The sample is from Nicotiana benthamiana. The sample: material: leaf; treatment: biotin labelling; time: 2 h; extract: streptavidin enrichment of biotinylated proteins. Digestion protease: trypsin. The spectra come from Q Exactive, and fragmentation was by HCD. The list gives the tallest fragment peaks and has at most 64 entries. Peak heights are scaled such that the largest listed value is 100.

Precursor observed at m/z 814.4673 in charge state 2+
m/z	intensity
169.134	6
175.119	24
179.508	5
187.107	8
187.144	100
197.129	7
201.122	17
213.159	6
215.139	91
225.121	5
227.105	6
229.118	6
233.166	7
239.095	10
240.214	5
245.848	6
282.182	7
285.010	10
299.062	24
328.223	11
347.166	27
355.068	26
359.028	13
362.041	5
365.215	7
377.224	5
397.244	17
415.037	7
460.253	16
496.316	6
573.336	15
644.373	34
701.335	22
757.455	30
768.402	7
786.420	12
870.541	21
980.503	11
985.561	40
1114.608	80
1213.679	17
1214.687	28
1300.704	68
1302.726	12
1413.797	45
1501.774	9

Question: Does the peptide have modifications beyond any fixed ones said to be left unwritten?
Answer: No, nothing to report.

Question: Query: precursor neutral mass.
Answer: 1626.920 Da, where the mass equals 2 times (m/z − 1.00728).

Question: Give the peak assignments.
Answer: y1+ = 175.119; int SV = 187.107; a2+ = 187.144; b2-H2O+ = 197.129; int LS = 201.122; b2+ = 215.139; int VE = 229.118; b3+ = 328.223; y3+ = 347.166; b4-H2O+ = 397.244; y4+ = 460.253; b5-H2O+ = 496.316; y5+ = 573.336; y6+ = 644.373; y7+ = 757.455; y8+ = 870.541; y9+ = 985.561; y10+ = 1114.608; y11+ = 1213.679; y12+ = 1300.704; y13+ = 1413.797

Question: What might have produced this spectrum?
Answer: TILSVEDILALIGDR [secure, 99%]